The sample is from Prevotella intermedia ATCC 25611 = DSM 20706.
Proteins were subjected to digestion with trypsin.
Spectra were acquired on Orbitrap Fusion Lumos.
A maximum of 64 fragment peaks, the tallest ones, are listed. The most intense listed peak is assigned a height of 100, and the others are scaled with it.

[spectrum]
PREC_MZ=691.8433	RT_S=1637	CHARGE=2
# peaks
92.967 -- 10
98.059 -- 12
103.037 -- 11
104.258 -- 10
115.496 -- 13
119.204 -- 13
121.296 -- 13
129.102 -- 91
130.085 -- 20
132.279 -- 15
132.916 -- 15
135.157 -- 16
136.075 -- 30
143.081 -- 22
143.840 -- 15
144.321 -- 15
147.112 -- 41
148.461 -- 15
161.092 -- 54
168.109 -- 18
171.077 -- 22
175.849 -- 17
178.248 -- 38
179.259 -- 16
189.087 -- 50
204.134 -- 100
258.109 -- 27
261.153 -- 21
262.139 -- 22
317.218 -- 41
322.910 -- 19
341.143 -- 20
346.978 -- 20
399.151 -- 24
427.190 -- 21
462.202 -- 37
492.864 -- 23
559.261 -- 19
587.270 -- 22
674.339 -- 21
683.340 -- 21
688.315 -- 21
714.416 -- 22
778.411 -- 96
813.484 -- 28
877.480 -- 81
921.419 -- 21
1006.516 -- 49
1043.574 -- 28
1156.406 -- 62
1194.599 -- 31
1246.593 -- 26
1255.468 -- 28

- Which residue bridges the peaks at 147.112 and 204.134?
  Gap: 57.022 | Match: glycine (G) | Residue mass: 57.021

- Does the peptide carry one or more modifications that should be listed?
  Yes, it is modified: oxidation on M8.

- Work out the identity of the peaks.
  204.134 y2; 778.411 y7; 129.102 y1-H2O; 877.480 y8; 161.092 a2; 189.087 b2; 1006.516 y9; 317.218 y3; 147.112 y1; 462.202 VSM[Oxidation]Q internal; 1194.599 y11; 813.484 y8-CH4SO; 1043.574 y10-CH4SO; 258.109 b3-H2O; 587.270 b6-H2O; 714.416 y7-CH4SO; 171.077 b2-H2O; 130.085 y1-NH3

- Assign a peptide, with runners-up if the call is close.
  - TSSTEVSM[Oxidation]QVIGK (confidence 99%)

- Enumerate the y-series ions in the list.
  y1, y2, y3, y7, y8, y9 and y11.

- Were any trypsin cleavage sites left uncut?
  No missed sites.

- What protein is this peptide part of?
  NADH-quinone oxidoreductase subunit J (CUB97_11290, A0A2M8M3Z2), residues 125 to 137 (other genes whose proteins hold it: 7).

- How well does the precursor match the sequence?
  From the calculated m/z, 691.8452, an error of -2.8 ppm follows.